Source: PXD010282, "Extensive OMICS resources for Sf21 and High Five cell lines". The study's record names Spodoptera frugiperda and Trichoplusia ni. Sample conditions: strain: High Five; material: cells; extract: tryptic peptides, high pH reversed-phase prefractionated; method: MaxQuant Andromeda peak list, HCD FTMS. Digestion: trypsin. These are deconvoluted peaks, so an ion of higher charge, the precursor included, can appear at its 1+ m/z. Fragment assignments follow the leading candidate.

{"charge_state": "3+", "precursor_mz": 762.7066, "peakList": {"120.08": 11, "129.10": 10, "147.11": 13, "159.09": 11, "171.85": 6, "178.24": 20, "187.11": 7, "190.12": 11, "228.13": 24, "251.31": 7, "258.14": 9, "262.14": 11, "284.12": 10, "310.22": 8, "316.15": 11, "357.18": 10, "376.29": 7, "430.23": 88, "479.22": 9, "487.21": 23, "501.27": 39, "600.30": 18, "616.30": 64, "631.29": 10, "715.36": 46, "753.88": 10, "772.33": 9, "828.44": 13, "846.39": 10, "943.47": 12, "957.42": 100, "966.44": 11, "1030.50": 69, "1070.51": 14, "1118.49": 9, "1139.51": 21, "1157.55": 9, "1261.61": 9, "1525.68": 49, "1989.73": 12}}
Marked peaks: {"129.10": "y1-H2O", "147.11": "y1", "159.09": "W immonium", "187.11": "int SV", "262.14": "y2", "284.12": "int DAP", "316.15": "y3-NH3", "430.23": "y4", "479.22": "b8++", "487.21": "b3", "501.27": "y5", "600.30": "b4", "616.30": "y6", "715.36": "y7", "772.33": "b6", "828.44": "y8", "943.47": "y9", "957.42": "b8", "1030.50": "y10", "1070.51": "b9", "1139.51": "b10-H2O", "1157.55": "b10"}
Peptide call: WYHLGDGQISVSDLVDAPADK, high
PTMs: none
Monoisotopic mass: 2285.0964 Da
Error: +0.7 ppm
Share of listed intensity explained: 72%
Bonds covered: 15 of 20
Protein: Alpha-mannosidase (LOC113499077, A0A7E5W3N8)
Residues: 1104-1124
Taxon: Trichoplusia ni
Precursor neutral mass: 2285.098 Da